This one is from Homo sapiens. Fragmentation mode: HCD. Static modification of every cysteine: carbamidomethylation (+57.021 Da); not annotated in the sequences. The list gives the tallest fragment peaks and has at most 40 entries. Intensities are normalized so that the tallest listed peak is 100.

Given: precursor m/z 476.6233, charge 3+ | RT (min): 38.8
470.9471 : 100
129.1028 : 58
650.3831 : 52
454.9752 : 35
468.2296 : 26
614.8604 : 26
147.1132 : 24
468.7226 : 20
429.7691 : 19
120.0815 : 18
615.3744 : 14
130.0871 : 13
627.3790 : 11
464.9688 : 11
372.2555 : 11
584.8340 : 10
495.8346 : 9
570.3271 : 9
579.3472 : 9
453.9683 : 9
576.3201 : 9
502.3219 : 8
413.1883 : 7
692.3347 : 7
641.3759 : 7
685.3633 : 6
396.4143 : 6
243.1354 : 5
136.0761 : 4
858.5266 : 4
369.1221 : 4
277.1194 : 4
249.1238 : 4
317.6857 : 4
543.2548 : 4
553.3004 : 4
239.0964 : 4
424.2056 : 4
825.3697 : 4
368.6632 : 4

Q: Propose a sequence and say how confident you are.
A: KAAGLEDKIELLK - 0.99

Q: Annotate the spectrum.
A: {"129.1028": "y1-H2O", "130.0871": "y1-NH3", "147.1132": "y1", "243.1354": "int LE", "372.2555": "y6++", "429.7691": "y7++", "470.9471": "parent-NH3+++", "502.3219": "y4", "553.3004": "b6-NH3", "570.3271": "b6", "576.3201": "b11-NH3++", "579.3472": "y10++", "584.8340": "b11++", "614.8604": "y11++", "641.3759": "b12++", "650.3831": "y12++", "685.3633": "b7", "858.5266": "y7"}

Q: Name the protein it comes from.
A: U6 snRNA (guanine-N(2))-methyltransferase THUMPD2 (THUMPD2, Q9BTF0), residues 343 to 355.